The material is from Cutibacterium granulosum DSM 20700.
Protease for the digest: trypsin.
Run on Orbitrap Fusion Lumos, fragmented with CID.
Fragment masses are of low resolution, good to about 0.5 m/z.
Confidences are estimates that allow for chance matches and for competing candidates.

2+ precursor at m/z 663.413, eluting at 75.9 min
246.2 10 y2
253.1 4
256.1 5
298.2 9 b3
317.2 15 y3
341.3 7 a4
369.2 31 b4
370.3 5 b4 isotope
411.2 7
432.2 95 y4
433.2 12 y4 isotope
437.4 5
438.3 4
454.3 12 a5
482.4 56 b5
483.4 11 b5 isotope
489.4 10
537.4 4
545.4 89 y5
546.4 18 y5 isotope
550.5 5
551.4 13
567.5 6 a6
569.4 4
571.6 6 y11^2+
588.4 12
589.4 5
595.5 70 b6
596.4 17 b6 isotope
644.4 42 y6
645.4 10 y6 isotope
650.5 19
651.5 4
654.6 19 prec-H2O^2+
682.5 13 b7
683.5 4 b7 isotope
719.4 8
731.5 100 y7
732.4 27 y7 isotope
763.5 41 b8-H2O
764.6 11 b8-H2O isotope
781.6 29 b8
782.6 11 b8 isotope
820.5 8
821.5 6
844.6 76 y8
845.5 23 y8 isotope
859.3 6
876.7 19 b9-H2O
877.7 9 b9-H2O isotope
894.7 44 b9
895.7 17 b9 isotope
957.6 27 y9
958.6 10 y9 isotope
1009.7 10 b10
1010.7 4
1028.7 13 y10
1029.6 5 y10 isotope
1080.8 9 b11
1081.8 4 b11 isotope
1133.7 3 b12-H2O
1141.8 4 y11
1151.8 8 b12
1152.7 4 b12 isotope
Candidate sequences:
1) LALAILSVLDAAR (0.99)
Elemental formula: C60H108N16O17
Calculated monoisotopic mass: 1324.8078 Da
Share of listed intensity explained: 89%
Bond coverage: 11 of 12
Organism: Cutibacterium granulosum
Observed mass: 1324.811 Da